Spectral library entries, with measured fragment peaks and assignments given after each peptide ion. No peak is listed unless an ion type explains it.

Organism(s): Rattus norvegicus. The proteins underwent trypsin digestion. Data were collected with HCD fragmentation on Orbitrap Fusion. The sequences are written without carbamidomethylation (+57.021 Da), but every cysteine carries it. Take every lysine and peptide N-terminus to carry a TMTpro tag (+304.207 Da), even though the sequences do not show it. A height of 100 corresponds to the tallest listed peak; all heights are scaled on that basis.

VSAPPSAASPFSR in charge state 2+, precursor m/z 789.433
175.119 -- 36 (y1)
305.215 -- 48 (tag ion)
353.182 -- 8 (int SAPP)
376.288 -- 48 (a1)
404.283 -- 84 (b1)
424.219 -- 13 (int PPSAA)
473.305 -- 11 (b2-18)
489.246 -- 18 (y4-17)
491.315 -- 59 (b2)
506.273 -- 22 (y4)
508.761 -- 7 (y10^2)
511.251 -- 17 (int PPSAAS)
534.357 -- 14 (a3)
544.341 -- 16 (b3-18)
562.352 -- 81 (b3)
593.304 -- 10 (y5)
664.343 -- 8 (y6)
735.379 -- 8 (y7)
780.430 -- 7 (precursor-18^2)
919.463 -- 18 (y9)
985.561 -- 8 (b8)
998.504 -- 6 (y10-18)
999.490 -- 33 (y10-17)
1016.516 -- 100 (y10)
1087.553 -- 25 (y11)
1174.586 -- 77 (y12)
Estimated probability: 99%